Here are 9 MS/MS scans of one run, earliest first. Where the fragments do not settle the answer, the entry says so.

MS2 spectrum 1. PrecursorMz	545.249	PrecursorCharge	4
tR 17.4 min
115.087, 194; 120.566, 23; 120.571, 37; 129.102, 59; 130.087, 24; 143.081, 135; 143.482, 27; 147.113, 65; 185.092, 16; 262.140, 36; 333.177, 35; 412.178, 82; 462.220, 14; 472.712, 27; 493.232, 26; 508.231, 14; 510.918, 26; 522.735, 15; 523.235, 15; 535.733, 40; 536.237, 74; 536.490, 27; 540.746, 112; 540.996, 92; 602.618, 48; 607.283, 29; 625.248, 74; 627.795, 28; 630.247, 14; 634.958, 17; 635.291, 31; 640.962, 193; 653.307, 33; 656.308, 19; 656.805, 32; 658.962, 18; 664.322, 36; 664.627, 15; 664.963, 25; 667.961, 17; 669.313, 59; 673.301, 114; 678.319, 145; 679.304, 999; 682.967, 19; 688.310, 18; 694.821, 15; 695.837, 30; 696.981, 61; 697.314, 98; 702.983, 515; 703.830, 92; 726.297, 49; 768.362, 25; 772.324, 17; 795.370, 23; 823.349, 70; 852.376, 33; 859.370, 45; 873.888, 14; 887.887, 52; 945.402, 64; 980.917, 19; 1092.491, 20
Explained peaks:
147.113: y1 +K
262.140: y2 +D
333.177: y3 +A
462.220: y4 +E
625.248: y5 +M[+31.9898]
726.297: y6 +T
823.349: y7 +P
412.178: y7++
1092.491: y10 +PAT
653.307: y12++ +GR
703.830: y13++ +T
602.618: y16+++ +RNE
640.962: y17+++ +D
679.304: y18+++ +D
702.983: y19+++ +A
143.081: b2 +AA
772.324: b7
627.795: b12++
678.319: b13++ +T
129.102: y1-H2O
130.087: y1-NH3
694.821: y13-H2O++
669.313: b13-H2O++
115.087: a2
540.746: precursor-H2O++++
540.996: precursor-NH3++++
Ranking:
  AADDRNETGRPATPTM[+31.9898]EADK - 90%
PTMs: dioxidation on M16 | Organism: Caenorhabditis elegans

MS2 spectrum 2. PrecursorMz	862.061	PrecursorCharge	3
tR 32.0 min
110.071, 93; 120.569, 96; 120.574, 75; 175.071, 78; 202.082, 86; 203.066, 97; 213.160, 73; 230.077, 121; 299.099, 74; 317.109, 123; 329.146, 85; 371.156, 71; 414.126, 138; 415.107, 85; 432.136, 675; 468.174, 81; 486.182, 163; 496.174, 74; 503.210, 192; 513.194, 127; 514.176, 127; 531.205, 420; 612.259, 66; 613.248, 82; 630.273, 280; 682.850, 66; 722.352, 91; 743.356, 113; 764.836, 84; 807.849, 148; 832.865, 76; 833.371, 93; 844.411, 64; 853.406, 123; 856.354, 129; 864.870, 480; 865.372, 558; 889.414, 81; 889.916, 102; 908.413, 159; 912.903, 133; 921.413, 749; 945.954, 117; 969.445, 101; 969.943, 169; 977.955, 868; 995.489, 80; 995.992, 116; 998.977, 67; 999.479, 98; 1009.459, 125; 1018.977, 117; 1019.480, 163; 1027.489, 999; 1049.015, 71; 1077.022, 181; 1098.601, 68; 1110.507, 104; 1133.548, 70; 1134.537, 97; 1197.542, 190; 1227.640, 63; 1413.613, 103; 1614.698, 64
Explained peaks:
722.352: y5
908.413: y7 +GE
1009.459: y8 +T
1110.507: y9 +T
1197.542: y10 +S
1413.613: y12 +SE
1614.698: y14 +SN
807.849: y14++
864.870: y15++ +N
921.413: y16++ +L
977.955: y17++ +I
1027.489: y18++ +V
1077.022: y19++ +V
1134.537: y20++ +D
203.066: b2 +DS
317.109: b3 +N
432.136: b4 +D
531.205: b5 +V
630.273: b6 +V
743.356: b7 +I
844.411: y7-CH4SO
1133.548: y10-CH4SO
856.354: y15-NH3++
889.414: y16-CH4SO++
912.903: y16-NH3++
945.954: y17-CH4SO++
969.445: y17-NH3++
995.489: y18-CH4SO++
1018.977: y18-NH3++
299.099: b3-H2O
414.126: b4-H2O
415.107: b4-NH3
513.194: b5-H2O
514.176: b5-NH3
612.259: b6-H2O
613.248: b6-NH3
175.071: a2
503.210: a5
202.082: internal SN
213.160: internal VI
230.077: internal ND
329.146: internal NDV
865.372: y15++ isotope
889.916: y16-CH4SO++ isotope
969.943: y17-NH3++ isotope
995.992: y18-CH4SO++ isotope
1019.480: y18-NH3++ isotope
Ranking:
  DSNDVVILNSNSESTTGEENK[+57.0215]M[+15.9949]K - 50%
  DSNDVVILNSNSESTTGEE[+57.0215]NKM[+15.9949]K - 20%

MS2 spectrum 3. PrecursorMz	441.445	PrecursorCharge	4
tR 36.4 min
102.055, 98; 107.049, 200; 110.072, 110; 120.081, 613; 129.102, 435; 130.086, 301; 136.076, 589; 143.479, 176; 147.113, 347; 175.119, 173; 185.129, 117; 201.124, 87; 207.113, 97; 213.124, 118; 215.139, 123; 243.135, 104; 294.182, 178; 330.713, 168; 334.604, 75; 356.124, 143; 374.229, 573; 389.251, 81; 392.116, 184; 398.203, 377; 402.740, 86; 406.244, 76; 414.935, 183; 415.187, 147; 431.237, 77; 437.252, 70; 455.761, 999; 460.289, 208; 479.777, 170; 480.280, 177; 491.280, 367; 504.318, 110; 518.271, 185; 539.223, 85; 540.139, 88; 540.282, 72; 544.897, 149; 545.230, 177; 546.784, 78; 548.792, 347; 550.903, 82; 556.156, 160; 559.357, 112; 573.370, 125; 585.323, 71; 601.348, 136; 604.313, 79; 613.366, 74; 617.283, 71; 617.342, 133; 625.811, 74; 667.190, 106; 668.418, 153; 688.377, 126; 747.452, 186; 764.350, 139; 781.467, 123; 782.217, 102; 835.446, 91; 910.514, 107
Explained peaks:
147.113: y1 +K
294.182: y2 +F
504.318: y4 +PL
330.713: y5++ +R
747.452: y6 +S
374.229: y6++
910.514: y7 +Y
455.761: y7++
491.280: y8++ +A
548.792: y9++ +D
243.135: b2 +LE
667.190: b5 +NE[+52.9115]Q
782.217: b6 +D
129.102: y1-H2O
130.086: y1-NH3
540.282: y9-NH3++
604.313: y10-NH3++
215.139: a2
102.055: E immonium
120.081: F immonium
136.076: Y immonium
Ranking:
  LENEQDAYSRPLFK plus an iron(III) ion in place of three protons (+52.911 Da), site not determined - 90%
Organism: Caenorhabditis elegans

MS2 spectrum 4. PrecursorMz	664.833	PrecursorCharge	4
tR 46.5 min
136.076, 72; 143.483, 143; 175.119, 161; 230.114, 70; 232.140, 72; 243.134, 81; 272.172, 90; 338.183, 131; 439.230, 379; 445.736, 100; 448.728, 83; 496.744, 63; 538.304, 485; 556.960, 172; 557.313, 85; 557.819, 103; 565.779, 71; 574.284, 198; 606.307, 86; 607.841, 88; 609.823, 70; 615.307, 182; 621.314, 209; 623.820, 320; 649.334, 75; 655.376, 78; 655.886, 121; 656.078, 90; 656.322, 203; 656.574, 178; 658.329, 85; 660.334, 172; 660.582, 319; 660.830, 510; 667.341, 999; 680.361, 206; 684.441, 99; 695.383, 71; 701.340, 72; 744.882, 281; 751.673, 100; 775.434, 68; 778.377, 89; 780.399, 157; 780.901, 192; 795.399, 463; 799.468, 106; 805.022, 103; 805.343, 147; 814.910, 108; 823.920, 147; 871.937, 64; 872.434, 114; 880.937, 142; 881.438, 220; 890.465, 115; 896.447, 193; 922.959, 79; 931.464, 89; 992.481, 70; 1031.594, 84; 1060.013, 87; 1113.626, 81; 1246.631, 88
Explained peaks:
175.119: y1 +R
338.183: y2 +Y
439.230: y3 +T
667.341: y5 +EV
795.399: y6 +Q
896.447: y7 +T
448.728: y7++
775.434: b6
890.465: b7 +D
445.736: b7++
574.284: b9++ +QE
1246.631: b10 +V
623.820: b10++
680.361: b11++ +I
744.882: b12++ +E
780.399: b13++ +A
823.920: b14++ +S
880.937: b15++ +N
931.464: b16++ +T
621.314: b16+++
1060.013: b18++ +QE
649.334: y5-H2O
778.377: y6-NH3
992.481: y8-H2O
496.744: y8-H2O++
615.307: b10-NH3++
814.910: b14-H2O++
871.937: b15-H2O++
872.434: b15-NH3++
660.334: precursor-H2O++++
660.582: precursor-NH3++++
230.114: internal TQ
243.134: internal EL
136.076: Y immonium
660.830: precursor-NH3++++ isotope
780.901: b13++ isotope
881.438: b15++ isotope
Ranking:
  [+26.0157]-SKKYELDQEVIEASNTQEVTYR - 75%

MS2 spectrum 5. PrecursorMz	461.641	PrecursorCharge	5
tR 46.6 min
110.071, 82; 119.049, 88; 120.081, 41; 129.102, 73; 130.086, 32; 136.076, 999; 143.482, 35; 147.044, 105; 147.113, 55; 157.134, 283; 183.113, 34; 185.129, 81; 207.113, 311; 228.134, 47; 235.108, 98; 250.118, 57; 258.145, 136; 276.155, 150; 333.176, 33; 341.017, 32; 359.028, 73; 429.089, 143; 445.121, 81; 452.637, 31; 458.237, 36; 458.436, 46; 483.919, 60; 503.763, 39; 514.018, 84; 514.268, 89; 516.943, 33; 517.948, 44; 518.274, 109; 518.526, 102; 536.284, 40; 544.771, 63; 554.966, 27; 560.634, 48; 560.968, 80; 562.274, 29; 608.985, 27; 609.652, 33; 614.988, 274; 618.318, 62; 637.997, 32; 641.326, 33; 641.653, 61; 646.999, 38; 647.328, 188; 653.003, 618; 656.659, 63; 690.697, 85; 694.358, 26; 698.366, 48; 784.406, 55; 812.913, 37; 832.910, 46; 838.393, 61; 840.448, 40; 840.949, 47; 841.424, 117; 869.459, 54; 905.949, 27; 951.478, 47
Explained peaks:
147.113: y1 +K
276.155: y2 +E
838.393: y6
951.478: y7 +I
544.771: y8++ +H
698.366: y11++ +PPL
517.948: y12+++ +R
840.448: y13++ +Q
560.634: y13+++
614.988: y14+++ +Y
653.003: y15+++ +N
690.697: y16+++ +L
235.108: b2 +YA
503.763: b8++
129.102: y1-H2O
130.086: y1-NH3
258.145: y2-H2O
641.326: y10-NH3++
207.113: a2
458.237: precursor-NH3^5
157.134: internal AL-CO
185.129: internal AL
228.134: internal LN
562.274: internal NYQR
110.071: H immonium
120.081: F immonium
136.076: Y immonium
458.436: precursor-NH3^5 isotope
560.968: y13+++ isotope
840.949: y13++ isotope
Ranking:
  YALNYQRPPLHIDK[+57.0215]FDEK - 40%
  YALNYQRPPLHID[+57.0215]KFDEK - 15%
  YALNYQRPPLHIDKFD[+57.0215]EK - 15%

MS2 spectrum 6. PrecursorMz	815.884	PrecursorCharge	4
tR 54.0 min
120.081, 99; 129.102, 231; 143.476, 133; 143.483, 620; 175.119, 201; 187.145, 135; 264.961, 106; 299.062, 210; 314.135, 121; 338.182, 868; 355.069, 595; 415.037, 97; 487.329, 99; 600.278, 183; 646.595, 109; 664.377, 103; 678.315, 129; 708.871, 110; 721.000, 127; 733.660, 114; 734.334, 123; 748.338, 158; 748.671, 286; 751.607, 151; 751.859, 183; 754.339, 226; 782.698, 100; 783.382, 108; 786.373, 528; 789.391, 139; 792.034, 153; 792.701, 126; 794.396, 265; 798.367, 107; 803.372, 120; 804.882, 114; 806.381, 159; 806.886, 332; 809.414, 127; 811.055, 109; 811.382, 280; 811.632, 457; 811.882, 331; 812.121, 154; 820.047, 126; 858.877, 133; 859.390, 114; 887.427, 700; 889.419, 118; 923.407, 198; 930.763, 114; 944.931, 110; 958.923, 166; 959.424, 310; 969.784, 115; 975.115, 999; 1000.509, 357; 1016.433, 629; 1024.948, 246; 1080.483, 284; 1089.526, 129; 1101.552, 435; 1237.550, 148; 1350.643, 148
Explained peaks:
175.119: y1 +R
338.182: y2 +Y
600.278: y4 +FD
786.373: y6 +SV
887.427: y7 +T
1000.509: y8 +L
1101.552: y9 +T
751.607: y26++++
678.315: b13++
858.877: b16++ +P[+15.9949]TM[+15.9949]
923.407: b17++ +E
958.923: b18++ +A
1016.433: b19++ +D
1080.483: b20++ +K
754.339: b21+++ +T
792.034: b22+++ +L
975.115: b27+++
944.931: y16-NH3++
1237.550: b12-NH3
811.382: precursor-H2O++++
811.632: precursor-NH3++++
120.081: F immonium
751.859: y26++++ isotope
811.882: precursor-NH3++++ isotope
959.424: b18++ isotope
Ranking:
  AADDRNETGRPATP[+15.9949]TM[+15.9949]EADKTLTSVFDYR - 35%

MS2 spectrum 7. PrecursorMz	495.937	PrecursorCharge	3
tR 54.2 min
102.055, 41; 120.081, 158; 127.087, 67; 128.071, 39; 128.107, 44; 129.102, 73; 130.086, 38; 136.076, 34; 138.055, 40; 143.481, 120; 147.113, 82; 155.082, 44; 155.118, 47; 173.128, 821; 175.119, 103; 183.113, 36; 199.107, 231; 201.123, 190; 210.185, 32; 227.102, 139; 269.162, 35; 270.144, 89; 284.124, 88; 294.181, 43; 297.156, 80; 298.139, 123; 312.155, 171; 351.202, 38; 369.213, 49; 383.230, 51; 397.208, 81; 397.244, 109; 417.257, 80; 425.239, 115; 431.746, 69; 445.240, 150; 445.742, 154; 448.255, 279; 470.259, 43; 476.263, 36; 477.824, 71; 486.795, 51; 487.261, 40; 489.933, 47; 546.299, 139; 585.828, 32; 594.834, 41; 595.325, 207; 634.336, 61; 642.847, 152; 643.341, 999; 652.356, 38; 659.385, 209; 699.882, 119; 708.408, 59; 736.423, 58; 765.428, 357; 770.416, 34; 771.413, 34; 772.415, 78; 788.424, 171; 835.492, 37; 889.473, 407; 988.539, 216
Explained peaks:
175.119: y1 +R
417.257: y3 +NK
546.299: y4 +E
659.385: y5 +L
788.424: y6 +E
889.473: y7 +T
445.240: y7++
988.539: y8 +V
594.834: y10++ +SI
643.341: y11++ +N[-17.0265]
699.882: y12++ +L
201.123: b2 +SL
298.139: b3 +N[-17.0265]
770.416: y6-H2O
585.828: y10-H2O++
634.336: y11-H2O++
183.113: b2-H2O
173.128: a2
270.144: a3
489.933: precursor-H2O+++
397.208: internal N[-17.0265]SIV
102.055: E immonium
445.742: y7++ isotope
Ranking:
  SLN[-17.0265]SIVTELENKR - 75%

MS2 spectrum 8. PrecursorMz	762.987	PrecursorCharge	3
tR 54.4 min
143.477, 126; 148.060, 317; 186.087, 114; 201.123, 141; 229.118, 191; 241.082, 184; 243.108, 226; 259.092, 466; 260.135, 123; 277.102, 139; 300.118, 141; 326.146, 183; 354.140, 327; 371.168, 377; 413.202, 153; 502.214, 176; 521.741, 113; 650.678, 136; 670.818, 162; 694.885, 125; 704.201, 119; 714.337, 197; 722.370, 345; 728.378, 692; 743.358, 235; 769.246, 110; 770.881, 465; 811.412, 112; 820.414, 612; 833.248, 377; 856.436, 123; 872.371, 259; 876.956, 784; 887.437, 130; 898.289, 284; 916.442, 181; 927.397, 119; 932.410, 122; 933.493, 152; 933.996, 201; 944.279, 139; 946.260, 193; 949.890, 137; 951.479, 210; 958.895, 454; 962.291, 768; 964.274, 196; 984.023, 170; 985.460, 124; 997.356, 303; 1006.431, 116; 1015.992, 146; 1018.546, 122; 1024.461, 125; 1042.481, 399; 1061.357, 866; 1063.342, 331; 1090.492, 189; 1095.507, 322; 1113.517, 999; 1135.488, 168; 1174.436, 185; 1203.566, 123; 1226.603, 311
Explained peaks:
148.060: y1 +E
277.102: y2 +E
704.201: y5 +EE[+21.9819]M[+15.9949]
833.248: y6 +E
962.291: y7 +E
1061.357: y8 +V
1174.436: y9 +I
186.087: b3 +GAG
243.108: b4 +G
371.168: b5 +Q
872.371: b10
985.460: b11 +L
1042.481: b12 +G
1113.517: b13 +A
1226.603: b14 +I
259.092: y2-H2O
769.246: y6-CH4SO
898.289: y7-CH4SO
944.279: y7-H2O
997.356: y8-CH4SO
354.140: b5-NH3
1024.461: b12-H2O
1095.507: b13-H2O
201.123: internal DL-CO
229.118: internal DL
502.214: internal PTTSD
Ranking:
  GAGGQPTTSDLGAIVEEEEM[+15.9949]EE and a sodium ion in place of a proton (+21.982 Da), position not fixed by the fragments - 90%
Organism: Caenorhabditis elegans

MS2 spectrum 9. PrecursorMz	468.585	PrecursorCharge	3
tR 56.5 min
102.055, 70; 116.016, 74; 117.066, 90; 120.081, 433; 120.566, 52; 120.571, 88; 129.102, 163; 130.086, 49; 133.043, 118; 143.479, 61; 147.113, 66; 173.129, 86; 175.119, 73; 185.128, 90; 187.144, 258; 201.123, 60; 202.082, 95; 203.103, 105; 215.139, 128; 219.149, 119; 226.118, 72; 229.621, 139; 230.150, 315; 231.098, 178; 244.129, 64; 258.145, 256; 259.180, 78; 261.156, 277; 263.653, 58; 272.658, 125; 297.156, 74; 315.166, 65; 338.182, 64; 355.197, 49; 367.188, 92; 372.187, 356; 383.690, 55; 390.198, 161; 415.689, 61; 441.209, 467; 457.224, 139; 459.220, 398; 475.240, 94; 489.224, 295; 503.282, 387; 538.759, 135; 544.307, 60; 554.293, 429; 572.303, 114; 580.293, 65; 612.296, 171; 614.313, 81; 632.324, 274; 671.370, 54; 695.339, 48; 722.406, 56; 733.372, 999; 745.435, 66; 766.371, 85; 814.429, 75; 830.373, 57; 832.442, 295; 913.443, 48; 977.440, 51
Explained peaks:
147.113: y1 +K
261.156: y2 +N
390.198: y3 +E
503.282: y4 +L
632.324: y5 +E
733.372: y6 +T
367.188: y6++
832.442: y7 +V
258.145: b2 +[+57.0215]-SL
372.187: b3 +N
459.220: b4 +S
572.303: b5 +I
671.370: b6 +V
129.102: y1-H2O
130.086: y1-NH3
244.129: y2-NH3
614.313: y5-H2O
814.429: y7-H2O
441.209: b4-H2O
554.293: b5-H2O
117.066: a1
230.150: a2
544.307: a5
173.129: internal SI-CO
201.123: internal SI
202.082: internal NS
203.103: internal TE-CO
231.098: internal TE
297.156: internal LNS-H2O
315.166: internal LNS
102.055: E immonium
Ranking:
  [+57.0215]-SLNSIVTELENK - 70%

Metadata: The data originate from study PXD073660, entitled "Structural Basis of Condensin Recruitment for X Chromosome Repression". Species: Caenorhabditis elegans. Sample details: treatment: BS3 cross-linking; dose: 0.5 mM BS3; extract: in-gel trypsin digest of cross-linked bands. Digested with trypsin. MS used: Orbitrap Ascend.